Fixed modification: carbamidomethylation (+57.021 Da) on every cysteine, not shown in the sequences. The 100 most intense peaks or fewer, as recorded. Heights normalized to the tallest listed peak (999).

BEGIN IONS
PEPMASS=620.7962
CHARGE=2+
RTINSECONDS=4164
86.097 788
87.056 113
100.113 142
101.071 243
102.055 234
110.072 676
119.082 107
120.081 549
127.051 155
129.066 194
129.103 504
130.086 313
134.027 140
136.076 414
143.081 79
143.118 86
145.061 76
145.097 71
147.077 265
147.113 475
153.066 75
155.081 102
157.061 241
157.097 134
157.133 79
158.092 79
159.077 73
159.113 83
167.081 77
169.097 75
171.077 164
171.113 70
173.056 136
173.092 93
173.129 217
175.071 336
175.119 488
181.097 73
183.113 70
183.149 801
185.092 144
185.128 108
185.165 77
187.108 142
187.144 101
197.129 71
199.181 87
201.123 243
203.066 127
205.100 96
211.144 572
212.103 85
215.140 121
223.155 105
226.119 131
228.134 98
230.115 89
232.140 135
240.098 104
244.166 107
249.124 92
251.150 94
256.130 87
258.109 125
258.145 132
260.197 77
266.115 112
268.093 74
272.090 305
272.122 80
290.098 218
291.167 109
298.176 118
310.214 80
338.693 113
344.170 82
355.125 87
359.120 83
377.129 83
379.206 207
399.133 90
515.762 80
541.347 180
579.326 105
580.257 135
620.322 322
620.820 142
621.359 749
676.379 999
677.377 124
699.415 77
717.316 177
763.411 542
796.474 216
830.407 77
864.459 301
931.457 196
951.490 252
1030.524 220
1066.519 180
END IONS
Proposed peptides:
  SSDSTSPSIFGR [firm, 99%]
Modified residues: none
Share of listed intensity explained: 34%
Bonds covered: 9 of 11
From protein: Ribonuclease T2 protein rnst-2 (rnst-2, O61887)
Location: 258-269
Residues whose order the peaks leave open: S8-I9
Annotated peaks: 86.097 -> imm(L/I) | 120.081 -> imm(F) | 147.077 -> a2 | 157.061 -> b2-H2O | 158.092 -> y1-NH3 | 175.071 -> b2 | 175.119 -> y1 | 232.140 -> y2 | 272.090 -> b3-H2O | 290.098 -> b3 | 298.176 -> internal-PSI | 338.693 -> y6^2 | 359.120 -> b4-H2O | 377.129 -> b4 | 379.206 -> y3 | 579.326 -> y5 | 676.379 -> y6 | 677.377 -> y6 isotope | 763.411 -> y7 | 864.459 -> y8 | 951.490 -> y9 | 1066.519 -> y10

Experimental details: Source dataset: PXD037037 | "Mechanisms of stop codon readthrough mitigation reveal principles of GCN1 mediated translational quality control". The study's record names Caenorhabditis elegans and Homo sapiens. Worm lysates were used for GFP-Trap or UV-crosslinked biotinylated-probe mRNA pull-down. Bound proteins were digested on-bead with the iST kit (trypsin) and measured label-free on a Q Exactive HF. The digesting enzyme was trypsin. The peptide ions were fragmented by HCD; the mass spectrometer was Q Exactive HF.